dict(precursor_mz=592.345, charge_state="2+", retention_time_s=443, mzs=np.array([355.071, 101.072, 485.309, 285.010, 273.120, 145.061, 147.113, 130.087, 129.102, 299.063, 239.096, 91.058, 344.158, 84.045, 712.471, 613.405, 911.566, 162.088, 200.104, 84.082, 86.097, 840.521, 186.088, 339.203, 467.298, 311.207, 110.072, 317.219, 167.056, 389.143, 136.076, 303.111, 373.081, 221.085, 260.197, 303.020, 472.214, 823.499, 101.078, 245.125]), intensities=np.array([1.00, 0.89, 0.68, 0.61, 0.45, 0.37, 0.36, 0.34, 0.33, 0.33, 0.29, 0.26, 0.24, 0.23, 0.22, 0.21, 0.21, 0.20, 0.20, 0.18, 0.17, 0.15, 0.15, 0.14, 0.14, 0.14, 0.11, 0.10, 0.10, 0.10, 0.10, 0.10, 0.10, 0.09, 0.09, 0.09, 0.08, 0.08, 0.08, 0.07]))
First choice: SGQAQVKPAGLK
Estimated confidence: very high
Elemental formula: C51H90N16O16; Theoretical neutral mass: 1182.6721 Da; Matched intensity: 56%; Bond coverage: 9 of 11; Precursor neutral mass: 1182.675 Da
Fragment assignments: 84.045 (imm Q-NH3) | 84.082 (imm K-NH3) | 86.097 (imm L/I) | 101.072 (imm Q) | 129.102 (y1-H2O) | 130.087 (y1-NH3) | 145.061 (b2) | 147.113 (y1) | 245.125 (a3) | 260.197 (y2) | 273.120 (b3) | 317.219 (y3) | 339.203 (int. PAGL) | 344.158 (b4) | 472.214 (b5) | 485.309 (y5) | 613.405 (y6) | 712.471 (y7) | 823.499 (y8-NH3) | 911.566 (y9)

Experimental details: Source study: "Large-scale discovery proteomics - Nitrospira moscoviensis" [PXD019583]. Species sampled: Nitrospira moscoviensis. Experimental condition: strain: M-1; genome: NZ_CP011801.1; material: cells; medium: NOB mineral salts medium with nitrite; setting: membrane bioreactor, steady state; extract: membrane protein fraction (DDM solubilised). Digested with trypsin. The data come from Q Exactive.